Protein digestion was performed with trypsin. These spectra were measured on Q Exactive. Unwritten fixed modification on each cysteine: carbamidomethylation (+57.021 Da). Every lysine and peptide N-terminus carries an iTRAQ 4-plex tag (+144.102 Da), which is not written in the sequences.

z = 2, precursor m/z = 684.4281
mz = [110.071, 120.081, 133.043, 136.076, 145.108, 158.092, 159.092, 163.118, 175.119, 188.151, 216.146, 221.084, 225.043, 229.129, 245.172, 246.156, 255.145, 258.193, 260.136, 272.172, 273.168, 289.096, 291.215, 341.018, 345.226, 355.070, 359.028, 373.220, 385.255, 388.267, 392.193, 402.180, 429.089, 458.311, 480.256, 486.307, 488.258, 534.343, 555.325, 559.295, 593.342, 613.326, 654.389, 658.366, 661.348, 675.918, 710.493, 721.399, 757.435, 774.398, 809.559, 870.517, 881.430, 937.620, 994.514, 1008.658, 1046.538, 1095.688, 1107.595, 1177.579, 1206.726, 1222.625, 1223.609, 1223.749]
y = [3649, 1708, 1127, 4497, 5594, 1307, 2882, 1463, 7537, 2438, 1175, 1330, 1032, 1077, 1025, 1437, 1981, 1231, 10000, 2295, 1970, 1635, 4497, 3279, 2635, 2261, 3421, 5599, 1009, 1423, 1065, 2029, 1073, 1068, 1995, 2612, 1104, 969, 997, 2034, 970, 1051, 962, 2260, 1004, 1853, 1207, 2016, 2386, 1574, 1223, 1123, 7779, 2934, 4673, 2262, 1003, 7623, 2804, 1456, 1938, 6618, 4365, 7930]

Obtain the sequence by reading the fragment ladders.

The 2+ precursor ion, m/z 684.4281, has neutral mass 1366.842 Da.

With water plus a proton (19.018) as the starting point, the y ladder from the C-terminus reads:
y1 175.119: +156.101 = R
y2 272.172: +97.053 = P
y3 385.255: +113.083 = L/I
y(n) 710.493: +325.238 = a gap, not read here
y(n) 809.559: +99.066 = V
y(n) 937.620: +128.061 = possibly Q, or A + G
y(n) 1008.658: +71.038 = A
y(n) 1095.688: +87.030 = S
From the final y ion to the full peptide (MH+): 272.16 = Q with the terminal +144.10

b series, N-terminal residue first, counted from a proton (1.007):
b1 273.168: +272.161 = Q with the terminal +144.10
b(n) 488.258: +215.090 = possibly N + T, or Q + S
b(n) 559.295: +71.037 = A
b(n) 658.366: +99.071 = V
b(n) 757.435: +99.069 = V
b(n) 870.517: +113.082 = L/I

b 488.258 plus y 937.620 differs from the neutral mass plus two protons by 57.02 = G
b 870.517 plus y 385.255 differs from the neutral mass plus two protons by 113.08 = L/I

QSAGAVVIILPR matches; calculated mass 1366.842 Da. Telling L from I takes more than these masses.

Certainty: 99%
Ions assigned: 145.108 -> whole tag, 158.092 -> y1-17, 175.119 -> y1, 245.172 -> a1, 255.145 -> y2-17, 272.172 -> y2, 273.168 -> b1, 385.255 -> y3, 488.258 -> b4, 559.295 -> b5, 658.366 -> b6, 675.918 -> parent-17^2+, 710.493 -> y6, 757.435 -> b7, 809.559 -> y7, 870.517 -> b8, 937.620 -> y9, 1008.658 -> y10, 1095.688 -> y11